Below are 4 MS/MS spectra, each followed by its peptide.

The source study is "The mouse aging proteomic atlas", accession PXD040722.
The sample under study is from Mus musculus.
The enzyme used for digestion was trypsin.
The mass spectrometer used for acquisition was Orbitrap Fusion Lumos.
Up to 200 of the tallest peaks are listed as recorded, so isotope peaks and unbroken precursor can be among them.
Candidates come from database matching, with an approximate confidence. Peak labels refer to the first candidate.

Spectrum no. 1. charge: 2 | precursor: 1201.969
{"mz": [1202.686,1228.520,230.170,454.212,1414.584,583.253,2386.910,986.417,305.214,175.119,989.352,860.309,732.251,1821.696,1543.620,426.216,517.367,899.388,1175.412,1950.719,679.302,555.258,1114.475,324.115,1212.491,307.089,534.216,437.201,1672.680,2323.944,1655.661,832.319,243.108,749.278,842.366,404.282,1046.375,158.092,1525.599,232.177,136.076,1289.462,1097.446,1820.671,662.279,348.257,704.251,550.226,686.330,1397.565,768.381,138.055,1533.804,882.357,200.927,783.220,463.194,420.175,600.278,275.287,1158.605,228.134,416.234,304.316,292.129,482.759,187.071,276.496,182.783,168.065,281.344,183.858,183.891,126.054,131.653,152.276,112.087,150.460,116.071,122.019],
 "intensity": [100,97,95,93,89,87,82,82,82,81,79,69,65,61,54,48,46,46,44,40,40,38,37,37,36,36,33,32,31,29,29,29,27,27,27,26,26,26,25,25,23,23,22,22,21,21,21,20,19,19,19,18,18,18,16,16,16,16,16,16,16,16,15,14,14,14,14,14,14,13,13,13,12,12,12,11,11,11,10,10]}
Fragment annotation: {"175.119": "y1 +R", "324.115": "y2 +C[+45.9877]", "437.201": "y3 +L", "679.302": "y5 +QN", "842.366": "y6 +Y", "899.388": "y7 +G", "986.417": "y8 +S", "1114.475": "y9 +Q", "1228.520": "y10 +N", "1414.584": "y12 +GE", "1543.620": "y13 +E", "1820.671": "y15 +C[+45.9877]Q", "454.212": "b1 +[+304.2071]-C[+45.9877]", "583.253": "b2 +E", "732.251": "b3 +C[+45.9877]", "860.309": "b4 +Q", "989.352": "b5 +E", "1046.375": "b6 +G", "1175.412": "b7 +E", "1289.462": "b8 +N", "158.092": "y1-NH3", "307.089": "y2-NH3", "420.175": "y3-NH3", "534.216": "y4-NH3", "662.279": "y5-NH3", "882.357": "y7-NH3", "1097.446": "y9-NH3", "1397.565": "y12-NH3", "426.216": "a1", "555.258": "a2", "704.251": "a3", "832.319": "a4", "187.071": "int. EG", "228.134": "int. NL", "243.108": "int. NQ", "292.129": "int. YQ", "463.194": "int. GYQN", "112.087": "R-NH3 immonium", "136.076": "Y immonium", "305.214": "tag ion"}
Peptide: [+304.2071]-C[+45.9877]EC[+45.9877]QEGENQSGYQNLC[+45.9877]R
Certainty: good, 90%
Close rivals: none

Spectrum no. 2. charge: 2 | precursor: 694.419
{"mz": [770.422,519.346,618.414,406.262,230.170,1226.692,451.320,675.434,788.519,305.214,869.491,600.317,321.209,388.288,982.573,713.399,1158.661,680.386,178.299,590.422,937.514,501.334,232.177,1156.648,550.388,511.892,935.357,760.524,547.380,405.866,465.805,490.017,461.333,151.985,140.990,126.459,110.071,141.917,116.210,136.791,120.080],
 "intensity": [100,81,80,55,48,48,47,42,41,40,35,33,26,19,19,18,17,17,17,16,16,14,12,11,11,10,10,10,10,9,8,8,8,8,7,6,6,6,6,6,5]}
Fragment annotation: {"451.320": "y1 +K[+304.2071]", "600.317": "y2 +C[+45.9877]", "713.399": "y3 +L", "770.422": "y4 +G", "869.491": "y5 +V", "982.573": "y6 +L", "406.262": "b1 +[+304.2071]-T", "519.346": "b2 +L", "618.414": "b3 +V", "675.434": "b4 +G", "788.519": "b5 +L", "937.514": "b6 +C[+45.9877]", "501.334": "b2-H2O", "590.422": "a3", "760.524": "a5", "305.214": "tag ion"}
Peptide: [+304.2071]-TLVGLC[+45.9877]K[+304.2071]
Certainty: good, 90%
Close rivals: none

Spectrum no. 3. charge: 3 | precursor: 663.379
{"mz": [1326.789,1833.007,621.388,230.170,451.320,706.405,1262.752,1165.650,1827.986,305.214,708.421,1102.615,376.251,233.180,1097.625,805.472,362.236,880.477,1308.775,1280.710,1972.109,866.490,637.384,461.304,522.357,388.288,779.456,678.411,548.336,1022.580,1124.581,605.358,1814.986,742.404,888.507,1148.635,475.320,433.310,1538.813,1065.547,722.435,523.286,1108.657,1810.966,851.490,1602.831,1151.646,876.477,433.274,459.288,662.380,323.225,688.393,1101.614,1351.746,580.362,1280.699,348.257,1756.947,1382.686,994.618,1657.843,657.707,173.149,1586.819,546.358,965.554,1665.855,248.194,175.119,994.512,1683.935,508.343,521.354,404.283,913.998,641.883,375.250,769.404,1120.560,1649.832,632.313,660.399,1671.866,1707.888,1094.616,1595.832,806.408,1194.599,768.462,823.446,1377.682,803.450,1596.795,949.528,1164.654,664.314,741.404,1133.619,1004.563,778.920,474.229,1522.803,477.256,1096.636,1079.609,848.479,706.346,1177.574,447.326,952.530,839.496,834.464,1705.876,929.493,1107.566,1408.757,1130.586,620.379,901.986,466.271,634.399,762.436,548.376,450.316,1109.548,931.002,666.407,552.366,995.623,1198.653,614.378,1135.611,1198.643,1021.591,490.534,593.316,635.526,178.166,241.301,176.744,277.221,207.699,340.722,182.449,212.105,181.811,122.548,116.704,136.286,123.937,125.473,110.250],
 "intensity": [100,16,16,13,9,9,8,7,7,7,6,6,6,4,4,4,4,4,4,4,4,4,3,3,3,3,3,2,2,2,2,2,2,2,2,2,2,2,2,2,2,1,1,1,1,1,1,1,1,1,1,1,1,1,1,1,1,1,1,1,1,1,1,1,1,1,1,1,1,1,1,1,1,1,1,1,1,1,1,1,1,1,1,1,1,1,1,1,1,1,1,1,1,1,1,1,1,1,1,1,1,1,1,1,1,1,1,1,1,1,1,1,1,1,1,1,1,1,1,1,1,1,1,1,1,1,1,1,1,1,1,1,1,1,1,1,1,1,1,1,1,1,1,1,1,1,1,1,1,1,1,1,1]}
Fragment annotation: {"451.320": "y1 +K(+304.21)", "580.362": "y2 +E", "637.384": "y3 +G", "708.421": "y4 +A", "823.446": "y5 +D", "880.477": "y6 +G", "994.512": "y7 +N", "1065.547": "y8 +A", "1194.599": "y9 +E", "362.236": "b1 +(+304.21)-G", "994.618": "b4 +K(+304.21)EA", "1108.657": "b5 +N", "1280.710": "b7 +GD", "1351.746": "b8 +A", "1408.757": "b9 +G", "769.404": "b10^2 +E", "433.310": "y1-H2O", "1177.574": "y9-NH3", "657.707": "prec-NH3^3", "305.214": "tag ion", "995.623": "b4 M+1"}
Peptide: (+304.21)-GK(+304.21)EANGDAGEK(+304.21)
Certainty: good, 90%
Close rivals: none

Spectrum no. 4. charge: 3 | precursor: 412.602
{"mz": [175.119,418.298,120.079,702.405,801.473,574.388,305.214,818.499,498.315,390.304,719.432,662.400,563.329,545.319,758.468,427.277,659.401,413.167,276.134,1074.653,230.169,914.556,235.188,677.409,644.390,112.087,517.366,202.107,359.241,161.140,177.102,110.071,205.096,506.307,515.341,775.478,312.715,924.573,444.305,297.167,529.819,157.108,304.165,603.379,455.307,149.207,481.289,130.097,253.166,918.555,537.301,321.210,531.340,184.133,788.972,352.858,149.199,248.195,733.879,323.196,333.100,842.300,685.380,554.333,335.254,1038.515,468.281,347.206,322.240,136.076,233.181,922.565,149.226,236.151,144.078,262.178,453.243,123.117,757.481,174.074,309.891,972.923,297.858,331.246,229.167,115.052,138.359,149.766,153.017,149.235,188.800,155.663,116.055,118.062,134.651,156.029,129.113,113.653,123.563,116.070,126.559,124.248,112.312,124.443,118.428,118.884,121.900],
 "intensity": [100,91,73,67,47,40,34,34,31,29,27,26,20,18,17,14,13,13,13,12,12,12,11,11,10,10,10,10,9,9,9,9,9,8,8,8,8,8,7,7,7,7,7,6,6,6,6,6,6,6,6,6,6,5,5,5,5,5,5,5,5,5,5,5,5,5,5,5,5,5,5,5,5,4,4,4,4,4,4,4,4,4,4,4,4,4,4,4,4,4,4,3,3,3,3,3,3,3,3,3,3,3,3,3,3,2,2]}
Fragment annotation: {"175.119": "y1 +R", "444.305": "y3 +LR", "515.341": "y4 +A", "719.432": "y6 +GF", "818.499": "y7 +V", "418.298": "b1 +(+304.21)-L", "517.366": "b2 +V", "574.388": "b3 +G", "531.340": "b7^2", "157.108": "y1-H2O", "427.277": "y3-NH3", "498.315": "y4-NH3", "323.196": "y5-NH3^2", "702.405": "y6-NH3", "801.473": "y7-NH3", "390.304": "a1", "177.102": "int. GF-CO", "205.096": "int. GF", "276.134": "int. GFA", "304.165": "int. VGF", "112.087": "R-NH3 immonium", "120.079": "F immonium", "129.113": "R immonium", "305.214": "tag ion"}
Peptide: (+304.21)-LVGFALRR
Certainty: good, 95%
Close rivals: none